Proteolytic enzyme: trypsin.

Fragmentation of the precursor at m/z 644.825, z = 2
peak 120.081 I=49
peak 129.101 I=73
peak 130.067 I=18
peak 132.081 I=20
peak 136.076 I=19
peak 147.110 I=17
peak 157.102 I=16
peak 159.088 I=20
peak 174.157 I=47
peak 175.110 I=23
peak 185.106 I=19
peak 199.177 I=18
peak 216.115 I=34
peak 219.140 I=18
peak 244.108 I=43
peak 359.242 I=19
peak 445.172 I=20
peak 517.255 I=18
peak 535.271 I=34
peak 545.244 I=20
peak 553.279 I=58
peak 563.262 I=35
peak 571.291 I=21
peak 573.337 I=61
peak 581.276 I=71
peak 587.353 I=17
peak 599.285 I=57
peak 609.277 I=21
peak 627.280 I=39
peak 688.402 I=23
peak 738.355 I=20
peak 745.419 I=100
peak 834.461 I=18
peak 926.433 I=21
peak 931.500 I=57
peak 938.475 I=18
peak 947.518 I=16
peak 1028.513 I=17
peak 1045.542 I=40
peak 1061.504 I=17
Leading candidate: GWNWGTLDLAR (0.99)
Share of listed intensity explained: 27%; Measured neutral mass: 1287.635 Da
Marked peaks:
- y(7), 745.42
- y(8), 931.50
- b(2), 244.11
- y(9), 1045.54
- a(2), 216.12
- y(6), 688.40
- y(3), 359.24
- y(9)-NH3, 1028.51
- y(5), 587.35